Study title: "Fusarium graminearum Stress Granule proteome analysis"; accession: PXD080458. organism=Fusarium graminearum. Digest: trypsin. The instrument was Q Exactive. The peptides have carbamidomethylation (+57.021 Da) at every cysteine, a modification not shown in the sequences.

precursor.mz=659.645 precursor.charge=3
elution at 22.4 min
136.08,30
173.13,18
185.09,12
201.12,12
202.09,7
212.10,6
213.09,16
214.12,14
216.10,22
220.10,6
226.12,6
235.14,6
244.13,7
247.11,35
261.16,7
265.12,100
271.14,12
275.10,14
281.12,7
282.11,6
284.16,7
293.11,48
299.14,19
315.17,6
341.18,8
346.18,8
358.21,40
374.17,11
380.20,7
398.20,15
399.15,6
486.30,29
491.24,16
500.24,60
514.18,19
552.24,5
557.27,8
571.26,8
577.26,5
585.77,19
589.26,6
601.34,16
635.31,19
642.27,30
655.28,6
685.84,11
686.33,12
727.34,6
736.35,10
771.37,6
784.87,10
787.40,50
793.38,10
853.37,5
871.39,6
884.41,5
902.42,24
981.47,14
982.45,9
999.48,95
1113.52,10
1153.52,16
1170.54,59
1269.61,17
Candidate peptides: {"EYVNTTVGNPDGEDKPNK": "99%"}
Modifications: none | Chemical formula: C83H129N23O33 | Calculated monoisotopic mass: 1975.9123 Da | Backbone bonds with an ion: 14 of 17 | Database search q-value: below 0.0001 | Protein: Fructose-bisphosphate aldolase (FUG_LOCUS55383, A0A2H3FZY5) | Species: Gibberella zeae
Assigned peaks: 136.08 immonium Y; 173.13 TV-CO internal; 185.09 PD-CO internal; 201.12 TV internal; 212.10 NP internal; 213.09 PD internal; 214.12 VN internal; 216.10 NT internal; 235.14 y4-NH3(2+); 244.13 y2-NH3; 261.16 y2; 265.12 a2; 271.14 VGN internal; 275.10 b2-H2O; 293.11 b2; 315.17 VNT internal; 341.18 y3-NH3; 358.21 y3; 374.17 b3-H2O; 399.15 PDGE internal; 486.30 y4; 491.24 y9-H2O(2+); 500.24 y9(2+); 514.18 PDGED internal; 557.27 y10(2+); 577.26 y11-NH3(2+); 585.77 y11(2+); 589.26 b5-H2O; 601.34 y5; 635.31 y12(2+); 642.27 PDGEDK internal; 685.84 y13(2+); 686.33 y13(2+) isotope; 727.34 y14-H2O(2+); 736.35 y14(2+); 784.87 y15-NH3(2+); 787.40 y7; 793.38 y15(2+); 884.41 y8-H2O; 902.42 y8; 981.47 y9-H2O; 982.45 y9-NH3; 999.48 y9; 1113.52 y10; 1153.52 y11-NH3; 1170.54 y11; 1269.61 y12